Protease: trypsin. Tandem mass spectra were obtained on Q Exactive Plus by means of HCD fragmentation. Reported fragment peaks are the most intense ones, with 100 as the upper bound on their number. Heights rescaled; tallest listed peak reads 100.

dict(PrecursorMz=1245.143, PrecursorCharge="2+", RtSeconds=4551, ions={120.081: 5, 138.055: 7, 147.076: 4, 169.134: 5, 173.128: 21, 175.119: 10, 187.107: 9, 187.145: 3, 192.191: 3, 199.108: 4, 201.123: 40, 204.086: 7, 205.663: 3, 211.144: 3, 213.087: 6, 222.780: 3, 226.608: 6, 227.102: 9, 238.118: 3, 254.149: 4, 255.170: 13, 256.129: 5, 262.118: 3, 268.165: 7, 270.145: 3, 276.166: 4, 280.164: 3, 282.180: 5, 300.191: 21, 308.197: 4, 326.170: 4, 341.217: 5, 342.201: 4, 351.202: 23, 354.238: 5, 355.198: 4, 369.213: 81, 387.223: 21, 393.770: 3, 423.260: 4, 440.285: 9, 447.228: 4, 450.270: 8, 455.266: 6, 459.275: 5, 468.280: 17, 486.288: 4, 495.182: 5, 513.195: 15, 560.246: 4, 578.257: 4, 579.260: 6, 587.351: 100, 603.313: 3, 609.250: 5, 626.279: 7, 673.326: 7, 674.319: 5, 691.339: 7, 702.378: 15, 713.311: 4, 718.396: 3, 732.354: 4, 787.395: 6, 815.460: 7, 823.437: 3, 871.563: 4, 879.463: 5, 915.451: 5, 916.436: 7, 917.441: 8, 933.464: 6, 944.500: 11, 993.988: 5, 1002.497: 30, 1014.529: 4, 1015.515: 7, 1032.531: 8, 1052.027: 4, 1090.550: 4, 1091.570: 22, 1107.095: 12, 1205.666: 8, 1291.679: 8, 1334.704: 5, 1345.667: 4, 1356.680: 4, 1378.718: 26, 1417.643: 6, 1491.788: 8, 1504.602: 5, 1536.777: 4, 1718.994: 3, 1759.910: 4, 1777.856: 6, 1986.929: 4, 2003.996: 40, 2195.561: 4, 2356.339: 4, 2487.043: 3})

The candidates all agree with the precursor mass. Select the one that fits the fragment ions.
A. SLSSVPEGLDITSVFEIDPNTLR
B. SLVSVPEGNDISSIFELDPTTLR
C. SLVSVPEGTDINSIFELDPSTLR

B, which is SLVSVPEGNDISSIFELDPTTLR. Number of matched b and y ions: 2 for A, 16 for B and 8 for C.

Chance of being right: 99%
Identified fragments: 175.119 [y1+], 587.351 [y5+], 702.378 [y6+], 815.460 [y7+], 944.500 [y8+], 1091.570 [y9+], 1291.679 [y11+], 1378.718 [y12+], 1491.788 [y13+], 2003.996 [y18+], 1002.497 [y18++], 1052.027 [y19++], 201.123 [b2+], 300.191 [b3+], 387.223 [b4+], 486.288 [b5+], 993.988 [y18-NH3++], 282.180 [b3-H2O+], 369.213 [b4-H2O+], 468.280 [b5-H2O+], 173.128 [a2+], 187.107 [internal VS], 199.108 [internal PT], 213.087 [internal DP], 227.102 [internal PE], 326.170 [internal VPE], 513.195 [internal PEGND], 626.279 [internal PEGNDI], 120.081 [immonium F]